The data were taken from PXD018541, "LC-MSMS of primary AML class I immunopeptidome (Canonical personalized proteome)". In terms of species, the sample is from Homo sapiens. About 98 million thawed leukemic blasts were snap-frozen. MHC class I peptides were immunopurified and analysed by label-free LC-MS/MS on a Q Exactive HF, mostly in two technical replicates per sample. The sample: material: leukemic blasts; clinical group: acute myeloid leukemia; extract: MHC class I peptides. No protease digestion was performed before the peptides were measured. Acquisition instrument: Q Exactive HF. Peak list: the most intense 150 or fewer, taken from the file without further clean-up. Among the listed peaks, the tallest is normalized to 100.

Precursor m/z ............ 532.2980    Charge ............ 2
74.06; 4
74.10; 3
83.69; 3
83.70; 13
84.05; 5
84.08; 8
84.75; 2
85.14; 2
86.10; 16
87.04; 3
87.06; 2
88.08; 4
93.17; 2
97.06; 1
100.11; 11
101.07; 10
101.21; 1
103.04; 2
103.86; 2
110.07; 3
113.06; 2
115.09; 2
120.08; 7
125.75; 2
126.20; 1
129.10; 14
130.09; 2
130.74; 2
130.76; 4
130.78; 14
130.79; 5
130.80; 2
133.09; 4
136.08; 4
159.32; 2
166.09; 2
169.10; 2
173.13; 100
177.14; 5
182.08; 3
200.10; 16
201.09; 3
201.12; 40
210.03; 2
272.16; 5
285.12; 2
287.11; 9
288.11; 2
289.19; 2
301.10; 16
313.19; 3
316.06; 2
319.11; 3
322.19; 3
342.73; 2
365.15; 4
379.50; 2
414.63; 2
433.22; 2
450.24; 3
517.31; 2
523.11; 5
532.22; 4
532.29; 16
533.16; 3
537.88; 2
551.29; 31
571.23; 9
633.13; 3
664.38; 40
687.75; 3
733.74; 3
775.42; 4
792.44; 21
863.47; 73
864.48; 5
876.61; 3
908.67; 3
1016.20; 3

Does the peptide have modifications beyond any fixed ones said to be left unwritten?
Modifications to report: none.

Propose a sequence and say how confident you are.
  TVAQITQRF | confident

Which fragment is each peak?
166.09 [y1], 322.19 [y2], 450.24 [y3], 551.29 [y4], 664.38 [y5], 792.44 [y6], 863.47 [y7], 201.12 [b2], 272.16 [b3], 433.22 [y3-NH3], 775.42 [y6-NH3], 74.06 [a1], 173.13 [a2], 200.10 [internal AQ], 313.19 [internal AQI], 84.05 [Imm-Q-NH3], 86.10 [Imm-L/I], 101.07 [Imm-Q], 120.08 [Imm-F], 864.48 [y7 iso1]

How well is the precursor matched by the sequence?
Taking 532.2984 as the calculated m/z, the error equals -0.7 ppm.

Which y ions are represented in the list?
y1, y2, y3, y4, y5, y6 and y7.

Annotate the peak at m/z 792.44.
m/z 792.44, ion y6, the last 6 residues (QITQRF), charge 1+.

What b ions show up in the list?
b2 and b3.